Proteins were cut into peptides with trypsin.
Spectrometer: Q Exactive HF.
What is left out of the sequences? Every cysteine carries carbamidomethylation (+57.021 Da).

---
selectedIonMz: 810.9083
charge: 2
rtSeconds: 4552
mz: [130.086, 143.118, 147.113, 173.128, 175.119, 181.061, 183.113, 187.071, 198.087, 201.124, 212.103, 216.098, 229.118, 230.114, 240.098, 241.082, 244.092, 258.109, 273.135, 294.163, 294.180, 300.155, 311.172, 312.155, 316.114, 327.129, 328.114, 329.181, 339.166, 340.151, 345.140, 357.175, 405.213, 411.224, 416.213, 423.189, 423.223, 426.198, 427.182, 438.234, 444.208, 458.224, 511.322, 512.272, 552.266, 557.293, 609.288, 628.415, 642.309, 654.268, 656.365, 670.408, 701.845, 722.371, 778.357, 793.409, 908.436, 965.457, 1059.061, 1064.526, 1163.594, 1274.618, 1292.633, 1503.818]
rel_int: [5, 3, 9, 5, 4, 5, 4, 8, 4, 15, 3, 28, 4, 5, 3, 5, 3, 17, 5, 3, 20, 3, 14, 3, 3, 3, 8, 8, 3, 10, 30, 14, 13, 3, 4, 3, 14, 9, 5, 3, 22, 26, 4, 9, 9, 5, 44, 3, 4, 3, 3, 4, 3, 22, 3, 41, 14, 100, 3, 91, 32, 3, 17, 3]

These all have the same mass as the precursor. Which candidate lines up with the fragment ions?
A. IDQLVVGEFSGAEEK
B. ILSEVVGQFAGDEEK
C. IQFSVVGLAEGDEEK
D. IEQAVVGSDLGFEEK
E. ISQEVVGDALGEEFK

(E)
Looking at matched b and y ions, we get 3 for A, 1 for B, 1 for C, 4 for D and 17 for E.

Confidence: confident, 99%
Fragment matches:
  965.457 y9
  1064.526 y10
  609.288 y5
  793.409 y7
  1163.594 y11
  345.140 int. SQE
  216.098 int. SQ
  458.224 b4
  444.208 int. SQEV
  722.371 y6
  294.180 y2
  258.109 int. QE
  1292.633 y12
  201.124 b2
  311.172 b3-H2O
  357.175 int. QEV
  423.223 y3
  908.436 y8
  405.213 y3-H2O
  552.266 y4
  147.113 y1
  187.071 int. DA
  329.181 b3
  557.293 b5
  173.128 a2
  230.114 int. QE-CO
  130.086 y1-NH3
  198.087 int. SQ-H2O
  229.118 int. EV
  183.113 b2-H2O
  240.098 int. QE-H2O
  656.365 b6
  300.155 int. DAL
  701.845 y13-H2O++
  316.114 int. GEE
  1274.618 y12-H2O
  244.092 int. GDA
  327.129 int. SQE-H2O
  339.166 int. QEV-H2O
  312.155 b3-NH3